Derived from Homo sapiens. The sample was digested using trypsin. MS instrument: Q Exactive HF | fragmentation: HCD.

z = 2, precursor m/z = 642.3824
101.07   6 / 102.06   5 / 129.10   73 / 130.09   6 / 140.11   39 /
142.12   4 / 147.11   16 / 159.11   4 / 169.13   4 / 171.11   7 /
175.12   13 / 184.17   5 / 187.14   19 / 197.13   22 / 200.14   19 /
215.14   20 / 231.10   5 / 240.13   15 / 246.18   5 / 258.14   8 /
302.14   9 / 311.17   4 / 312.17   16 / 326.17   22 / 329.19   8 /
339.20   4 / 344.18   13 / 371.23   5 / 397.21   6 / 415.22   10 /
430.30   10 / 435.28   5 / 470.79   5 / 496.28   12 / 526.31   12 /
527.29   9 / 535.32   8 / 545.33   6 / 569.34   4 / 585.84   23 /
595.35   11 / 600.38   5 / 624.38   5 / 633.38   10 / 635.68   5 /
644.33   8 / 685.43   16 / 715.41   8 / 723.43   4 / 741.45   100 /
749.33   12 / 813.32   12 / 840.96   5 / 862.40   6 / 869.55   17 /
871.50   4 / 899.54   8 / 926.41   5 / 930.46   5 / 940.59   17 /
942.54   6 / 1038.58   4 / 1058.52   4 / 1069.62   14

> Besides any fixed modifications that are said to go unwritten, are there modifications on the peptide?
Yes, it bears propionylation on K9.

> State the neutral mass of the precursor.
1282.750 Da; that is (m/z − 1.00728) times 2.

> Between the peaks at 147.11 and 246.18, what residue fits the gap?
Gap 99.07: valine (V), residue mass 99.07.

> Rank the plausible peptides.
LTEAKPVDK(+56.03)VK
Match confidence: 0.90

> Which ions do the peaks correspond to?
741.45 -> y6+ | 129.10 -> y1-H2O+ | 585.84 -> y10++ | 326.17 -> b3-H2O+ | 197.13 -> b2-H2O+ | 215.14 -> b2+ | 187.14 -> a2+ | 200.14 -> int(AK) | 940.59 -> y8+ | 869.55 -> y7+ | 147.11 -> y1+ | 1069.62 -> y9+ | 344.18 -> b3+ | 526.31 -> y9-H2O++ | 496.28 -> int(PVDK(+56.03)) | 595.35 -> int(PVDK(+56.03)V) | 415.22 -> b4+ | 633.38 -> parent-H2O++ | 430.30 -> y3+ | 302.14 -> int(TEA) | 535.32 -> y9++ | 397.21 -> b4-H2O+ | 130.09 -> y1-NH3+ | 545.33 -> y4+ | 435.28 -> y7++ | 470.79 -> y8++ | 231.10 -> int(TE) | 102.06 -> imm. E | 371.23 -> y6++ | 246.18 -> y2+ | 723.43 -> y6-H2O+ | 1038.58 -> b9+

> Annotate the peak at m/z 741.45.
The peak at m/z 741.45 is the ion y6+, which here means the last 6 residues (PVDKVK), charge 1+.

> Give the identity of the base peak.
m/z 741.45 is identified as y6+, representing the last 6 residues (PVDKVK), charge 1+.

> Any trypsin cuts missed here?
None.

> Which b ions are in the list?
b2, b3, b4 and b9.